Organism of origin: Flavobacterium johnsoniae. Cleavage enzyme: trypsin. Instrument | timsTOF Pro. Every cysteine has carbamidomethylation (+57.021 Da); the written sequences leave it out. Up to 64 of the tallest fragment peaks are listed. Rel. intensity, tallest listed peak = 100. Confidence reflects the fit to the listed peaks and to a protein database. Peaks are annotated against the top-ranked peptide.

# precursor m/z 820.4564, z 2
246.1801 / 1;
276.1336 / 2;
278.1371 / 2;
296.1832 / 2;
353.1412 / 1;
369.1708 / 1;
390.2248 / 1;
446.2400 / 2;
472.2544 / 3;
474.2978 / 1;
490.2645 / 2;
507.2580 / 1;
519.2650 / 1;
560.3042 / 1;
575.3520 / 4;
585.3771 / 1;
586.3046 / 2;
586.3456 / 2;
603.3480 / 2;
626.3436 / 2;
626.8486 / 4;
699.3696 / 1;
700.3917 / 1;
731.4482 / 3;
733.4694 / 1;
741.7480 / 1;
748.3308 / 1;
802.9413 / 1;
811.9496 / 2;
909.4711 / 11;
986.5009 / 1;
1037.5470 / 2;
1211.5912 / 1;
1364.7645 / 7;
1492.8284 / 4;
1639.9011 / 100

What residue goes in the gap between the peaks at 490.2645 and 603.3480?
Subtraction gives 113.0835, which matches the residue mass of leucine or isoleucine (L/I) (113.0841).

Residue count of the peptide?
14 residues.

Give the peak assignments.
y2+ = 246.1801, y8+ = 909.4711, y9+ = 1037.5470, y11++ = 626.3436, y12+ = 1364.7645, y13+ = 1492.8284, b2+ = 276.1336, b4+ = 490.2645, b5+ = 603.3480, b6+ = 731.4482, y8-H2O++ = 446.2400, b4-H2O+ = 472.2544, a5+ = 575.3520, prec-NH3++ = 811.9496, prec+ = 1639.9011

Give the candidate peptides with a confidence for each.
- FQLTLKPNTSYTVK (prob. 0.99)

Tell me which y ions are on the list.
y2, y8, y9, y11, y12 and y13.

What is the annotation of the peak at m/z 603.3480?
What appears at m/z 603.3480 is b5+, namely the first 5 residues (FQLTL), charge 1+.

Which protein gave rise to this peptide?
TonB-dependent receptor (BKM63_08410, A0A1J7BW44), residues 62 to 75; the same sequence is also encoded elsewhere (other genes: 1).

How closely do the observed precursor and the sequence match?
The calculated m/z equals 820.4563; accordingly, the error equals +0.1 ppm.